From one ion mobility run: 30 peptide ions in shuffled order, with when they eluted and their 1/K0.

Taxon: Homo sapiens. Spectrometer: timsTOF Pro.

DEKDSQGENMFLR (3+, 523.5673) RT 41.2 min; 1/K0 = 0.802
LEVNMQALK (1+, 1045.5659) RT 49.5 min; 1/K0 = 1.323
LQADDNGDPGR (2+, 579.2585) RT 17.6 min; 1/K0 = 0.870
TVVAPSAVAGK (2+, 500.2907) RT 29.8 min; 1/K0 = 0.814
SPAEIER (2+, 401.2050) RT 15.8 min; 1/K0 = 0.760
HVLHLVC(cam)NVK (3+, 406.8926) RT 27.2 min; 1/K0 = 0.813
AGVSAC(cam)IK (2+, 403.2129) RT 21.4 min; 1/K0 = 0.758
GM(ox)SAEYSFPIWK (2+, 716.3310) RT 67.8 min; 1/K0 = 0.980
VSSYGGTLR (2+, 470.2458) RT 24.3 min; 1/K0 = 0.817
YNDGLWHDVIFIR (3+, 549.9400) RT 79.4 min; 1/K0 = 0.857
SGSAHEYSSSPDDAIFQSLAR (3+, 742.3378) RT 60.3 min; 1/K0 = 0.895
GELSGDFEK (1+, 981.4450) RT 31.4 min; 1/K0 = 1.057
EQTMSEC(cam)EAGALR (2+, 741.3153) RT 33.7 min; 1/K0 = 0.978
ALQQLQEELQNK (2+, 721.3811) RT 49.0 min; 1/K0 = 1.010
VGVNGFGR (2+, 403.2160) RT 30.8 min; 1/K0 = 0.764
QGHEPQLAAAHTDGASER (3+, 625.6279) RT 21.0 min; 1/K0 = 0.921
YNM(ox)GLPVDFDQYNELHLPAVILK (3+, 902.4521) RT 94.8 min; 1/K0 = 1.017
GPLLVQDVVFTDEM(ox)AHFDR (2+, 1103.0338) RT 76.6 min; 1/K0 = 1.245
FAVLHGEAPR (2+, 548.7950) RT 32.0 min; 1/K0 = 0.912
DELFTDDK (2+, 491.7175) RT 37.0 min; 1/K0 = 0.832
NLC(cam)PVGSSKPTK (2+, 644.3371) RT 19.6 min; 1/K0 = 0.940
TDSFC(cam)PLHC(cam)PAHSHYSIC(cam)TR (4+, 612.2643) RT 39.1 min; 1/K0 = 0.888
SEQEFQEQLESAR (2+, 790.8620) RT 43.7 min; 1/K0 = 0.997
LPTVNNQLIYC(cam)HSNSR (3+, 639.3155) RT 45.4 min; 1/K0 = 0.905
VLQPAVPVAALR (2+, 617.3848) RT 60.6 min; 1/K0 = 0.925
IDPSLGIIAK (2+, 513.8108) RT 57.7 min; 1/K0 = 0.875
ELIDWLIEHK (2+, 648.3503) RT 77.6 min; 1/K0 = 0.960
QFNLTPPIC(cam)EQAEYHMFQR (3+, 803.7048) RT 73.1 min; 1/K0 = 0.992
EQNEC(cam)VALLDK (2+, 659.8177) RT 42.2 min; 1/K0 = 0.955
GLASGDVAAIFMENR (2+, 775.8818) RT 76.1 min; 1/K0 = 1.016